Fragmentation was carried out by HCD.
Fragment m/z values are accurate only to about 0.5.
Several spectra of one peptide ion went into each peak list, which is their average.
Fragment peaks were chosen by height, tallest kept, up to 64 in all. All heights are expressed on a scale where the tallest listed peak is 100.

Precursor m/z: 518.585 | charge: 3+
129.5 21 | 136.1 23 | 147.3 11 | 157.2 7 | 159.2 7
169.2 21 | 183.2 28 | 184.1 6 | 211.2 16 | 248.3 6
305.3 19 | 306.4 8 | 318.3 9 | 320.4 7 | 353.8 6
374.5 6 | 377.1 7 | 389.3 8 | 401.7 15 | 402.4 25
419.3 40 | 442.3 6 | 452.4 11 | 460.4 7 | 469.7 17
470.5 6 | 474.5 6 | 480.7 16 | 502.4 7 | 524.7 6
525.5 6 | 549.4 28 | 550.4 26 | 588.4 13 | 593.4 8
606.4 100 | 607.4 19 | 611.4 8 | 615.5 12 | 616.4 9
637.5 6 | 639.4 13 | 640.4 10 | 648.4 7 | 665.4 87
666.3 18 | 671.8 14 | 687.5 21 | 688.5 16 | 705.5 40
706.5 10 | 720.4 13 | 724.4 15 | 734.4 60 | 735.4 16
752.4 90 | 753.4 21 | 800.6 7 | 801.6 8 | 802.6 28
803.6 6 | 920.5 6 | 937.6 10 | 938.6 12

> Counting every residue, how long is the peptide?
14 residues.

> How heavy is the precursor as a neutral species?
A neutral mass of 1552.733 Da follows from (m/z − 1.00728) × 3.

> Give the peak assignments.
147.3 y1, 248.3 y2, 305.3 y3, 452.4 y4, 549.4 y5, 606.4 y6, 705.5 y7, 802.6 y8, 401.7 y8^2, 419.3 b3, 665.4 b5, 752.4 b6, 588.4 y6-H2O, 687.5 y7-H2O, 648.4 b5-NH3, 734.4 b6-H2O, 637.5 a5, 724.4 a6, 607.4 y6 13C, 666.3 b5 13C, 706.5 y7 13C, 753.4 b6 13C, 803.6 y8 13C

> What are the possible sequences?
RFDMDSPVGPFGTK, 99%

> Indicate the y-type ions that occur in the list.
y1, y2, y3, y4, y5, y6, y7 and y8.

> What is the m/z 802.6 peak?
Assignment for m/z 802.6: y8, i.e. the last 8 residues (PVGPFGTK), charge 1+.